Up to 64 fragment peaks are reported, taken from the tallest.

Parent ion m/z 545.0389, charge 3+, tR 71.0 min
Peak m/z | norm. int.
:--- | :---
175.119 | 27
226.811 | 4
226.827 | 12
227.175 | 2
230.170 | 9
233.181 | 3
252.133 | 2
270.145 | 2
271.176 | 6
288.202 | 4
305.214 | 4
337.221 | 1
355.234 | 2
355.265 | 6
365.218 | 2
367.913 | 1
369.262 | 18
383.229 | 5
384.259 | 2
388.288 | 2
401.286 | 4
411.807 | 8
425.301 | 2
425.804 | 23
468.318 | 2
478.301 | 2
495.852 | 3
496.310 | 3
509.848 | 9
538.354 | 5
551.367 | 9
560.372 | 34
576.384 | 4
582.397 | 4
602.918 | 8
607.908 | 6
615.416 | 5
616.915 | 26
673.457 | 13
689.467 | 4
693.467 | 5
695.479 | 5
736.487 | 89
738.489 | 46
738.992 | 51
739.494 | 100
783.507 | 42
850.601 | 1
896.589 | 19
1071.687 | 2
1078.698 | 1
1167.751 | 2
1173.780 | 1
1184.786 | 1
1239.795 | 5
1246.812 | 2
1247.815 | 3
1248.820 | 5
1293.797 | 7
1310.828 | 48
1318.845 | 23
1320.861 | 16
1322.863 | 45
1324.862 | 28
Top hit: [+304.2071]-K[+304.2071]LPATIILR
Probability correct: 99%
Modified residues: a TMTpro tag on the N-terminus and a TMTpro tag on K1 | Calculated mass: 1632.0947 Da | Precursor error: +0.1 ppm | Share of listed intensity explained: 32% | Bond coverage: 7 of 8 | Neutral mass: 1632.095 Da
Fragment annotation: 175.119 [y1]; 252.133 [internal PAT-18]; 270.145 [internal PAT]; 271.176 [y2-17]; 288.202 [y2]; 305.214 [whole tag]; 369.262 [b1(2+)]; 383.229 [internal LPAT]; 384.259 [y3-17]; 401.286 [y3]; 425.804 [b2(2+)]; 496.310 [internal PATII]; 509.848 [b4(2+)]; 551.367 [b5-18(2+)]; 560.372 [b5(2+)]; 607.908 [b6-18(2+)]; 615.416 [y5]; 616.915 [b6(2+)]; 673.457 [b7(2+)]; 783.507 [y7]; 850.601 [b2]; 896.589 [y8]

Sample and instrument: Enzyme used for proteolysis: trypsin. Instrument of acquisition: Orbitrap Fusion Lumos.